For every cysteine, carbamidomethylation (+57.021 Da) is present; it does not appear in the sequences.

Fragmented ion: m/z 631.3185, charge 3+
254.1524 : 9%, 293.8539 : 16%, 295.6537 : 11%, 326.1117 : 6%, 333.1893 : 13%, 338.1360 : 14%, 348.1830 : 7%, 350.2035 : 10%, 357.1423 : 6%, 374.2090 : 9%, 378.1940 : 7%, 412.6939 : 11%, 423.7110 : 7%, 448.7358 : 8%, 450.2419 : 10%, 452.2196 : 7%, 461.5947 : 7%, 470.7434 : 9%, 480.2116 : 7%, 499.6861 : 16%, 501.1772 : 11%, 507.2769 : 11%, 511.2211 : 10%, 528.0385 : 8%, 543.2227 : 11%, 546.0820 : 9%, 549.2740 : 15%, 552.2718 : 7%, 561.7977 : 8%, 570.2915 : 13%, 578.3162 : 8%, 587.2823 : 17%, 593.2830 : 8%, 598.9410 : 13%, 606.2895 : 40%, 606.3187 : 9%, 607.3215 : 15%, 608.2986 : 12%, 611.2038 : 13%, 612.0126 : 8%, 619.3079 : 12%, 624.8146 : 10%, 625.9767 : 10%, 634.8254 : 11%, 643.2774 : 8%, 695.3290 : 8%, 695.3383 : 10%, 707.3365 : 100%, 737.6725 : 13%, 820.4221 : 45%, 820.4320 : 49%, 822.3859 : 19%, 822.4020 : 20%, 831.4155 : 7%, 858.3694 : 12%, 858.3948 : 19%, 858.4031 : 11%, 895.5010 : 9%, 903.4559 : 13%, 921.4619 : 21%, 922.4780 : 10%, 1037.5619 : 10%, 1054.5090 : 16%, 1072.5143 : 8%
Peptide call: SKYAASSYLTLTGSEWK
Probability correct: 0.99
Next best: none close
Modifications: none; Formula: C86H130N20O28; Calculated monoisotopic mass: 1890.9363 Da; Bond coverage: 10 of 16; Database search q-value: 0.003; Neutral mass: 1890.934 Da; Peptide ends: one end was not made by the enzyme; Order taken from the database: S1-A4, A5-S6, S14-E15, W16-K17
What each peak is: b6-H2O 2+ at 295.6537; y2 at 333.1893; internal SSY at 338.1360; b4 at 450.2419; y4 at 549.2740; y5 at 606.2895; b6 at 608.2986; b12-H2O 2+ at 634.8254; b7 at 695.3383; y6 at 707.3365; y7 at 820.4221; b8 at 858.4031; y8-H2O at 903.4559; y8 at 921.4619; b10-H2O at 1054.5090; b10 at 1072.5143

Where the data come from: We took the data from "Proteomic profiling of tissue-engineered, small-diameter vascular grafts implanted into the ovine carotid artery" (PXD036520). Sample: Ovis aries. For digestion, trypsin was used. MS/MS acquired on timsTOF Pro.